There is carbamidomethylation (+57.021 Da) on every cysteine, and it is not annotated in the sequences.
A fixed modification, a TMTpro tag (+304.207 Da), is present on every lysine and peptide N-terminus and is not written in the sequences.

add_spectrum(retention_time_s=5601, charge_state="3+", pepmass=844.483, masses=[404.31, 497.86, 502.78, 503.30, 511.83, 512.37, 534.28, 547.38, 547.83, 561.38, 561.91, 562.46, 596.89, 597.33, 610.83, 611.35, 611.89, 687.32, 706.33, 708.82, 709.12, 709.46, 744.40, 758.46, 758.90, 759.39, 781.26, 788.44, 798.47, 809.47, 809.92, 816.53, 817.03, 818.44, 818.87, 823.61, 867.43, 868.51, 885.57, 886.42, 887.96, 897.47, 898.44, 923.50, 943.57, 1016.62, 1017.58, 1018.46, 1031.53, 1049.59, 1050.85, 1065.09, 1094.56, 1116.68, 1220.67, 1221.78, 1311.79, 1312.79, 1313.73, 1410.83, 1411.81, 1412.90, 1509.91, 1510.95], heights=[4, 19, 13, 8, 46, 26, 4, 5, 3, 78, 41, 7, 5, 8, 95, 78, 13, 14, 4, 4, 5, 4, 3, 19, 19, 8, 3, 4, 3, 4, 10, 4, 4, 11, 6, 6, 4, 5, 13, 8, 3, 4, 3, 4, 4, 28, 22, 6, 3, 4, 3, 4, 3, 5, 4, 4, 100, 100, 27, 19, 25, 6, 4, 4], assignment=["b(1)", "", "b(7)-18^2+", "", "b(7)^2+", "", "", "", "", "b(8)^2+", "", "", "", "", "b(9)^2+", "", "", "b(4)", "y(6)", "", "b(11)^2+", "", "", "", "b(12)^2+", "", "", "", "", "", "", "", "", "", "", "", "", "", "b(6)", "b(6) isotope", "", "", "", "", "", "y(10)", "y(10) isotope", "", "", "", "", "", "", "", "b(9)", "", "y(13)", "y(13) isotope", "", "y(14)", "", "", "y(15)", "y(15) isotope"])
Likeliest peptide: VGPEPTHVVPVVPAAAVFDLGR, probability 90%
Mods: only the fixed ones | Formula: C111[13C]7H188N28[15N]2O31 | Monoisotopic mass: 2530.4232 Da | Bond coverage: 9 of 21 | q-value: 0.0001 | Taxon: Streptomyces formicae | Precursor neutral mass: 2530.427 Da | Residues the ladder does not order: G2-E4, P5-T6, P10-V11, P13-A16, V17-R22

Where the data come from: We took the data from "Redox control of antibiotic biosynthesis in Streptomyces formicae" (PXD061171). The analysed material came from Streptomyces formicae. Sample details: material: whole-cell biomass; medium: SFM agar; time: 5 days growth. Digestion was done with trypsin. Acquisition details: instrument Orbitrap Eclipse, fragmentation CID. Fragment masses are of low resolution, good to about 0.5 m/z.